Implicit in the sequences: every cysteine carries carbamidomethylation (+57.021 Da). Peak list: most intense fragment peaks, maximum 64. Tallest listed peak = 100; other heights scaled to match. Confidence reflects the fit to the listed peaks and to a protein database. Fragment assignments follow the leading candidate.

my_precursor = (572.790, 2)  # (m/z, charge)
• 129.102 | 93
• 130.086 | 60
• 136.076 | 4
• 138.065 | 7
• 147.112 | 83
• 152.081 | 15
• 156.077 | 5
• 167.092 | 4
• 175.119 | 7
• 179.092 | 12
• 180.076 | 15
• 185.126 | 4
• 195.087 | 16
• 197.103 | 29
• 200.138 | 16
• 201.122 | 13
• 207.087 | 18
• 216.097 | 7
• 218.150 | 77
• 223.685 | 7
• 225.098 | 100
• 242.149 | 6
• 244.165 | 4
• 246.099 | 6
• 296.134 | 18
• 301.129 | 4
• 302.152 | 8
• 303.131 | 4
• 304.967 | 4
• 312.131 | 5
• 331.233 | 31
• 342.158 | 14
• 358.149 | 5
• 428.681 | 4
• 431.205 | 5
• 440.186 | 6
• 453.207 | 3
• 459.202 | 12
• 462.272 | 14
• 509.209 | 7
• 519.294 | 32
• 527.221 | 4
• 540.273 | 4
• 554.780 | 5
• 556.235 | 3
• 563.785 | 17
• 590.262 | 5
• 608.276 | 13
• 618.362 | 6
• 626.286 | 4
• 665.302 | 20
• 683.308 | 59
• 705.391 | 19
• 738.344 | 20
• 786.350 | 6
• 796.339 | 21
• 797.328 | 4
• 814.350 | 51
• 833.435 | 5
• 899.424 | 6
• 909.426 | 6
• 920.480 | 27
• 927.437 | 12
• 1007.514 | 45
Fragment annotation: 147.11: y1+, 218.15: y2+, 331.23: y3+, 462.27: y4+, 519.29: y5+, 618.36: y6+, 705.39: y7+, 920.48: y9+, 1007.51: y10+, 225.10: b2+, 312.13: b3+, 440.19: b4+, 527.22: b5+, 626.29: b6+, 683.31: b7+, 342.16: b7++, 814.35: b8+, 927.44: b9+, 129.10: y1-H2O+, 130.09: y1-NH3+, 200.14: y2-H2O+, 201.12: y2-NH3+, 207.09: b2-H2O+, 509.21: b5-H2O+, 608.28: b6-H2O+, 665.30: b7-H2O+, 796.34: b8-H2O+, 797.33: b8-NH3+, 909.43: b9-H2O+, 197.10: a2+, 786.35: a8+, 563.79: p-H2O++, 185.13: internal LA, 216.10: internal SQ, 302.15: internal GML, 303.13: internal SSQ
Peptide call: HSSQSVGMLAK (high, 99%)
Molecular formula: C47H81N15O16S | Monoisotopic mass: 1143.5706 Da | Explained intensity: 82% | Backbone bonds with an ion: 10 of 10 | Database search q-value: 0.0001 | Source protein: Folliculin-interacting protein 1 (Fnip1, Q68FD7) | Position in protein: 485-495 | Order taken from the database: none

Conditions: This one is from Mus musculus. Conditions of this sample: material: male germ cells; fraction: fraction 3. Protein cleavage by trypsin. Which instrument and fragmentation? Q Exactive HF and HCD.